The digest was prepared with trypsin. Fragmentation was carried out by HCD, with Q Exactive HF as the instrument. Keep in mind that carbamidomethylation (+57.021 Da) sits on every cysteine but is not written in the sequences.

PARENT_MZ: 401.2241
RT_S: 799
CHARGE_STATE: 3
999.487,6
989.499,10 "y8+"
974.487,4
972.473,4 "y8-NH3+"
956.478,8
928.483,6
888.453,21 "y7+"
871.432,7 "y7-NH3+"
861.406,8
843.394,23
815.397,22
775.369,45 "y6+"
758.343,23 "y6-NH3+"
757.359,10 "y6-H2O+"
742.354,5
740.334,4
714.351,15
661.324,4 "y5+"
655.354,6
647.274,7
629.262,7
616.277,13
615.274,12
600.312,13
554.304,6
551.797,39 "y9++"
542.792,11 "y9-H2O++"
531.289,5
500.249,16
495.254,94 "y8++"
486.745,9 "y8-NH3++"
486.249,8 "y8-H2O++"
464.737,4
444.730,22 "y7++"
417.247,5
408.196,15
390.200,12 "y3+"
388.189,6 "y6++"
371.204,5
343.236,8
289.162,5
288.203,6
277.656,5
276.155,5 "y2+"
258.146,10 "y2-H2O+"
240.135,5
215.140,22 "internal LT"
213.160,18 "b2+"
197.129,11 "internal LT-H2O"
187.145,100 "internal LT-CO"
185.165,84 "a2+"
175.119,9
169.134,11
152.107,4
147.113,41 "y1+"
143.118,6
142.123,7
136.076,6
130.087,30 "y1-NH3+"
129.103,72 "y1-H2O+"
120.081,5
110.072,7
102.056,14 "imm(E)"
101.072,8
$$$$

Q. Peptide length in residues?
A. The peptide has 10 residues.

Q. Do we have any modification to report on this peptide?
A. No reportable modification.

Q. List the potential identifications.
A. VLTINRDNEK (very high, 99%)

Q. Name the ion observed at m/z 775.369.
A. Identity of m/z 775.369: y6+ - the last 6 residues (NRDNEK), charge 1+.

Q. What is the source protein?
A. Alpha-actinin-1-like (LOC116297027, A0A6P8HXB0, Actinia tenebrosa), residues 260 to 269.

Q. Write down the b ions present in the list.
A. b2.

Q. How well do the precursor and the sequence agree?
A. +3.5 ppm, based on a calculated m/z of 401.2227.